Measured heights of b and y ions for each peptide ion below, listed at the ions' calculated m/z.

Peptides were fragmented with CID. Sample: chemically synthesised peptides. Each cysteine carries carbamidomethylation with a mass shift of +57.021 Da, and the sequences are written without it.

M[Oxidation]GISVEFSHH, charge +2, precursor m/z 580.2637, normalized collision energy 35
BEGIN PEAKS
205.06 = 8 b2
293.14 = 2 y2
318.15 = 39 b3
378.18 = 1 y6^2
380.17 = 7 y3
405.18 = 5 b4
421.69 = 4 y7^2
478.24 = 5 y8^2
504.25 = 3 b5
506.75 = 1 y9^2
527.24 = 16 y4
633.29 = 3 b6
656.28 = 36 y5
755.35 = 20 y6
780.36 = 1 b7
842.38 = 100 y7
867.39 = 1 b8
955.46 = 6 y8
1004.45 = 7 b9
1012.48 = 3 y9
END PEAKS

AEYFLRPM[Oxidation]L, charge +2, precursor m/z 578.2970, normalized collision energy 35
BEGIN PEAKS
201.09 = 11 b2
279.14 = 3 y2
323.19 = 1 y5^2
364.15 = 8 b3
376.19 = 39 y3
439.23 = 1 b7^2
478.26 = 28 y7^2
511.22 = 10 b4
512.75 = 100 b8^2
532.29 = 28 y4
624.30 = 13 b5
645.38 = 21 y5
780.40 = 32 b6
792.44 = 9 y6
877.46 = 1 b7
955.51 = 14 y7
1024.49 = 2 b8
END PEAKS

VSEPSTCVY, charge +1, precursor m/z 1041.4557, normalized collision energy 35
BEGIN PEAKS
316.15 = 1 b3
413.20 = 1 b4
441.18 = 2 y3
500.24 = 1 b5
542.23 = 2 y4
601.28 = 3 b6
629.26 = 1 y5
726.31 = 100 y6
761.31 = 15 b7
855.36 = 12 y7
860.38 = 48 b8
942.39 = 1 y8
END PEAKS

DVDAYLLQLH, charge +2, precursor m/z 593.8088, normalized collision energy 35
BEGIN PEAKS
215.10 = 19 b2
269.16 = 16 y2
312.20 = 1 y5^2
330.13 = 25 b3
393.73 = 1 y6^2
397.22 = 77 y3
401.17 = 36 b4
429.25 = 1 y7^2
486.76 = 11 y8^2
510.30 = 83 y4
536.30 = 11 y9^2
564.23 = 49 b5
623.39 = 74 y5
677.31 = 75 b6
786.45 = 81 y6
790.40 = 100 b7
857.49 = 22 y7
918.46 = 21 b8
972.51 = 95 y8
1031.54 = 22 b9
END PEAKS

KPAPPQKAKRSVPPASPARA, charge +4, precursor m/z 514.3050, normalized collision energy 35
BEGIN PEAKS
159.10 = 1 y3^2
197.63 = 1 b4^2
207.63 = 8 y4^2
226.15 = 2 b2
246.15 = 2 b5^2
246.16 = 2 y2
251.14 = 5 y5^2
286.66 = 1 y6^2
297.19 = 1 b3
310.18 = 1 b6^2
316.20 = 1 b9^3
317.19 = 3 y3
335.19 = 4 y7^2
368.23 = 1 b10^3
370.21 = 1 y11^3
374.23 = 6 b7^2
383.71 = 41 y8^2
394.24 = 1 b4
397.24 = 1 b11^3
409.75 = 1 b8^2
412.91 = 1 y12^3
414.25 = 32 y4
430.27 = 5 b12^3
433.25 = 2 y9^2
462.62 = 22 b13^3
476.76 = 4 y10^2
479.29 = 11 y14^3
491.30 = 6 b5
494.97 = 17 b14^3
501.28 = 26 y5
518.65 = 1 b15^3
547.66 = 27 b16^3
551.85 = 1 b10^2
554.33 = 2 y16^3
554.81 = 3 y11^2
572.32 = 17 y6
580.01 = 1 b17^3
610.35 = 22 y18^3
618.86 = 10 y12^2
619.36 = 10 b6
642.71 = 100 y19^3
644.90 = 28 b12^2
654.38 = 15 y13^2
655.72 = 9 b19^3
669.37 = 20 y7
693.42 = 2 b13^2
718.43 = 7 y14^2
766.42 = 8 y8
777.47 = 12 b15^2
782.46 = 2 y15^2
818.49 = 1 b8
820.98 = 5 b16^2
830.98 = 4 y16^2
865.49 = 1 y9
869.51 = 1 b17^2
879.51 = 8 y17^2
952.52 = 1 y10
1108.62 = 1 y11
1288.78 = 1 b12
END PEAKS

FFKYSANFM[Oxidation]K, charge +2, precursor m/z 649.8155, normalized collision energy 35
BEGIN PEAKS
294.15 = 4 y2
295.14 = 7 b2
337.17 = 1 b5^2
357.17 = 3 y6^2
372.69 = 1 b6^2
423.24 = 8 b3
438.70 = 1 y7^2
441.22 = 5 y3
502.75 = 77 y8^2
503.25 = 77 b8^2
555.26 = 8 y4
576.28 = 21 y9^2
576.76 = 21 b9^2
586.30 = 35 b4
626.30 = 13 y5
673.33 = 6 b5
713.33 = 53 y6
744.37 = 4 b6
858.41 = 8 b7
876.39 = 100 y7
1004.49 = 26 y8
1005.48 = 17 b8
1151.56 = 1 y9
1152.52 = 6 b9
END PEAKS

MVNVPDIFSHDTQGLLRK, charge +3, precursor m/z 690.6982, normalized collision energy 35
BEGIN PEAKS
231.12 = 3 b2
265.19 = 1 y4^2
303.21 = 1 y2
345.16 = 9 b3
408.26 = 1 y7^2
416.30 = 7 y3
444.23 = 9 b4
465.77 = 1 y8^2
529.38 = 1 y4
534.30 = 1 y9^2
541.28 = 2 b5
577.82 = 10 y10^2
586.40 = 1 y5
628.29 = 2 b11^2
651.35 = 4 y11^2
656.31 = 2 b6
678.82 = 16 b12^2
707.89 = 3 y12^2
714.46 = 1 y6
742.85 = 1 b13^2
765.41 = 3 y13^2
813.93 = 100 y14^2
815.51 = 6 y7
827.90 = 2 b15^2
863.47 = 12 y15^2
916.46 = 1 b8
920.49 = 74 y16^2
930.54 = 2 y8
962.49 = 1 b17^2
970.02 = 7 y17^2
1003.49 = 1 b9
1067.60 = 1 y9
1140.55 = 1 b10
1154.63 = 1 y10
1529.81 = 1 y13
1541.71 = 1 b14
1626.86 = 1 y14
END PEAKS

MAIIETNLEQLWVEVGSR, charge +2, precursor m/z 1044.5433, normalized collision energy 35
BEGIN PEAKS
316.17 = 4 b3
319.17 = 22 y3
418.24 = 30 y4
429.25 = 3 b4
537.29 = 1 y9^2
547.28 = 77 y5
558.30 = 5 b5
601.81 = 1 y10^2
646.35 = 84 y6
659.34 = 4 b6
715.38 = 1 y12^2
765.90 = 1 y13^2
773.39 = 7 b7
830.42 = 1 y14^2
832.43 = 100 y7
886.47 = 22 b8
943.50 = 5 y16^2
945.52 = 37 y8
979.02 = 1 y17^2
1015.51 = 16 b9
1073.57 = 35 y9
1143.57 = 25 b10
1202.62 = 49 y10
1256.66 = 54 b11
1315.70 = 18 y11
1429.74 = 22 y12
1442.73 = 38 b12
1530.79 = 18 y13
1541.80 = 46 b13
1659.83 = 12 y14
1670.85 = 15 b14
1769.91 = 25 b15
1772.92 = 3 y15
1826.94 = 4 b16
1886.00 = 1 y16
1913.97 = 3 b17
END PEAKS

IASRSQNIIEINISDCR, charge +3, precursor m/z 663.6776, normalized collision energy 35
BEGIN PEAKS
258.15 = 1 b5^2
269.11 = 1 y4^2
272.16 = 1 b3
325.65 = 1 y5^2
335.15 = 14 y2
379.20 = 4 b7^2
382.67 = 3 y6^2
428.26 = 2 b4
435.74 = 22 b8^2
439.21 = 4 y7^2
450.18 = 25 y3
492.29 = 20 b9^2
503.73 = 8 y8^2
515.29 = 1 b5
537.21 = 100 y4
556.81 = 67 b10^2
560.28 = 8 y9^2
613.35 = 51 b11^2
616.82 = 1 y10^2
643.35 = 6 b6
650.29 = 26 y5
670.37 = 26 b12^2
726.91 = 97 b13^2
737.87 = 1 y12^2
757.40 = 6 b7
764.34 = 46 y6
770.43 = 33 b14^2
781.39 = 1 y13^2
827.94 = 14 b15^2
859.44 = 1 y14^2
870.48 = 15 b8
877.42 = 14 y7
902.95 = 2 y15^2
907.96 = 2 b16^2
938.47 = 1 y16^2
983.56 = 11 b9
1006.46 = 19 y8
1112.61 = 11 b10
1119.55 = 7 y9
1225.69 = 3 b11
1339.73 = 1 b12
1346.67 = 1 y11
END PEAKS

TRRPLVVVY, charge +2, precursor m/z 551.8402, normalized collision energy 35
BEGIN PEAKS
182.08 = 9 y1
256.16 = 1 b4^2
258.16 = 3 b2
281.15 = 12 y2
312.70 = 6 b5^2
362.23 = 23 b6^2
380.22 = 2 y3
411.77 = 79 b7^2
414.26 = 11 b3
461.30 = 100 b8^2
479.29 = 1 y4
501.32 = 6 y8^2
511.31 = 1 b4
592.37 = 1 y5
624.39 = 2 b5
689.42 = 5 y6
723.46 = 4 b6
822.53 = 13 b7
845.52 = 7 y7
921.60 = 8 b8
1001.63 = 1 y8
END PEAKS